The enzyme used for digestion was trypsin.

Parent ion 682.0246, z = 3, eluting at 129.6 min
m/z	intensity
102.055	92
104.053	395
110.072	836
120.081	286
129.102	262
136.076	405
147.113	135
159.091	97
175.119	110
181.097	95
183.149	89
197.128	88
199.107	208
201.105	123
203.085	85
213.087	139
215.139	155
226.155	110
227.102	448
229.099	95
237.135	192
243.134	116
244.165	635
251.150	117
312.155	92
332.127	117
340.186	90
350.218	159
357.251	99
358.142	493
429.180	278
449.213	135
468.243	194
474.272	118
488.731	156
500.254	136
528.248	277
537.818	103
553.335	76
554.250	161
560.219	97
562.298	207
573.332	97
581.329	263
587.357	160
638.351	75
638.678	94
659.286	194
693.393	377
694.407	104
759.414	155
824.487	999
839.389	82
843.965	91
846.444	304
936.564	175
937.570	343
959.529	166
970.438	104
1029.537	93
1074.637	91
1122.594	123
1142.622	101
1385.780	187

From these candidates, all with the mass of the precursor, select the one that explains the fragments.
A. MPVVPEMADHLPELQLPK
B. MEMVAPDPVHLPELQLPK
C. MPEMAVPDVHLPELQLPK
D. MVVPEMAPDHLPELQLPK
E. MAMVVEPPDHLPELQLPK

C. The number of matched b and y ions is 10 for A, 13 for B, 17 for C, 9 for D and 10 for E.

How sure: very high, 99%
Identified fragments:
mz,ion
102.055,imm E
104.053,imm M
110.072,imm H
129.102,y1-H2O+
147.113,y1+
197.128,int. VP
199.107,int. PE-CO
201.105,a2+
203.085,int. MA
213.087,int. PD
226.155,y2-H2O+
227.102,int. PE
229.099,b2+
237.135,int. VH
244.165,y2+
251.150,int. HL
312.155,int. VPD
332.127,int. EMA
340.186,int. LPE
350.218,int. VHL
357.251,y3+
358.142,b3+
429.180,int. PEMA
449.213,int. PDVH
468.243,int. PELQ
528.248,int. PEMAV
537.818,y9++
554.250,b10++
560.219,b5+
562.298,int. PDVHL
581.329,int. PELQL
587.357,y10++
659.286,b6+
693.393,y12++
824.487,y7+
843.965,y15++
937.570,y8+
970.438,b9+
1074.637,y9+
1385.780,y12+
Likely co-fragmented peptide: ELYLSWVVEAR (2+, m/z 682.86): y1+ 175.119, b2+ 243.134, y5+ 573.332, y6+ 759.414, y7+ 846.444, y8+ 959.529, y9+ 1122.594